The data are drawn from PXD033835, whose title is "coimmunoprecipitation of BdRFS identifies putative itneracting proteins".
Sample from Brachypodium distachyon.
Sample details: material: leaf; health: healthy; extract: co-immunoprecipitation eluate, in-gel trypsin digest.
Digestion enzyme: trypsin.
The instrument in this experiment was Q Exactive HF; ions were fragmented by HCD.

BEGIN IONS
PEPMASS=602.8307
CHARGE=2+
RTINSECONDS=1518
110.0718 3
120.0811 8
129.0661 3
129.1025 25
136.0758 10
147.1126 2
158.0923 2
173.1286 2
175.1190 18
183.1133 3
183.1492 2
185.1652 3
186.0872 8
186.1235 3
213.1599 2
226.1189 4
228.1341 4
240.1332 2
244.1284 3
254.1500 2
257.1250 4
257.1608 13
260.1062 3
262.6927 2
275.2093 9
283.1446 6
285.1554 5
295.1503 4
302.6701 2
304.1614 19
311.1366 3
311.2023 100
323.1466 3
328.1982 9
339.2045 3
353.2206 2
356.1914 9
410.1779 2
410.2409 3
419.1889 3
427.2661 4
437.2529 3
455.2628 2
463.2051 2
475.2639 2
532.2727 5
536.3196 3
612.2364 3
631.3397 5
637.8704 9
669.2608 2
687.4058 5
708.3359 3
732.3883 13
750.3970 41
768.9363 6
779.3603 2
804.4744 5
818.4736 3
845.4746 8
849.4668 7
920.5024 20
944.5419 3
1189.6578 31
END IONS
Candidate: GAGVAVPMFSIR
Match confidence: 0.99
Modifications: none; Error: +2.8 ppm; Intensity explained: 34%; Source protein: 4-alpha-glucanotransferase (LOC100845971, I1GRF8); Species: Brachypodium distachyon; Measured neutral mass: 1203.647 Da
Marked peaks: 120.0811 is imm. F, 129.0661 is b(2), 158.0923 is a(3), 175.1190 is y(1), 186.0872 is b(3), 228.1341 is AGV internal, 257.1608 is a(4), 285.1554 is b(4), 328.1982 is a(5), 356.1914 is b(5), 427.2661 is a(6), 437.2529 is b(6)-H2O, 455.2628 is b(6), 732.3883 is y(6)-H2O, 750.3970 is y(6), 849.4668 is y(7), 920.5024 is y(8)
Probable second peptide in the scan: AGGHSSDGKQSVLDKVITVLDER/4 at m/z 603.57, with 304.1614 is y(2), 323.1466 is b(4), 410.1779 is b(5), 419.1889 is y(3), 532.2727 is y(4), 612.2364 is b(7), 631.3397 is y(5), 669.2608 is b(8), 845.4746 is y(7), 944.5419 is y(8)